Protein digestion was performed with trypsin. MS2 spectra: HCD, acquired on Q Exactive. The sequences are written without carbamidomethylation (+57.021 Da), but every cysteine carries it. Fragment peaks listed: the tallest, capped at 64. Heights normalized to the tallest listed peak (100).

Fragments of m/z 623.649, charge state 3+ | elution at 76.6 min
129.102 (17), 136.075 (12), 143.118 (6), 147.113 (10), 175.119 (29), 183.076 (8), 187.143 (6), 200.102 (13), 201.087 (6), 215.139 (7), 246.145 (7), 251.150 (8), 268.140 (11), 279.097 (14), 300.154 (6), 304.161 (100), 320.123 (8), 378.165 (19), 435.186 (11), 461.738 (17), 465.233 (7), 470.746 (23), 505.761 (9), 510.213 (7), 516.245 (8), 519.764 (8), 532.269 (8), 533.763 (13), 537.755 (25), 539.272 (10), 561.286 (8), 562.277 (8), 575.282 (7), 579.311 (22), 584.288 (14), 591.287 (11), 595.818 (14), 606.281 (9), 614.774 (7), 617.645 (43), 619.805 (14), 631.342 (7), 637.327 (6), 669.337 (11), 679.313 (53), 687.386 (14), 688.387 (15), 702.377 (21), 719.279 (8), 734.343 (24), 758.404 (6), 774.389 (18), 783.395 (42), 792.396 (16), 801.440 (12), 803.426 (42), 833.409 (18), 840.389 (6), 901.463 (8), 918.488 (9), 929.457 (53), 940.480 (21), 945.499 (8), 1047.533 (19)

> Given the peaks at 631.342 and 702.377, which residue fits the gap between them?
Taking the difference yields 71.035, in agreement with alanine (A), residue mass 71.037.

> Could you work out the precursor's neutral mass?
It is 1867.925 Da, since (m/z − 1.00728) × 3 gives that value.

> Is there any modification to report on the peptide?
Yes, list cyclisation to pyroglutamate on the N-terminus.

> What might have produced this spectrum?
(pyro)-QRPQADIHHTAVIDER
Confidence in the match: 99%

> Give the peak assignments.
y1 175.119, internal QA 200.102, internal IH 251.150, b2 268.140, internal ADI 300.154, y2 304.161, y8-H2O^2+ 461.738, b8^2+ 465.233, y8^2+ 470.746, y4 532.269, b9^2+ 533.763, y9^2+ 539.272, b10-H2O^2+ 575.282, b10^2+ 584.288, y10^2+ 595.818, p-H2O^3+ 617.645, b11^2+ 619.805, y5 631.342, b12^2+ 669.337, b6 679.313, y6 702.377, b7-H2O 774.389, b14^2+ 783.395, b7 792.396, y7 803.426, a8 901.463, b8 929.457, y8 940.480

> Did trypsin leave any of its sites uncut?
There are none.

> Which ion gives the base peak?
The ion y2 accounts for m/z 304.161: the last 2 residues (ER), charge 1+.

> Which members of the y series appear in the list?
y1, y2, y4, y5, y6, y7, y8, y9 and y10.

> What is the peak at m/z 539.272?
m/z 539.272: y9^2+, the last 9 residues (HHTAVIDER), charge 2+.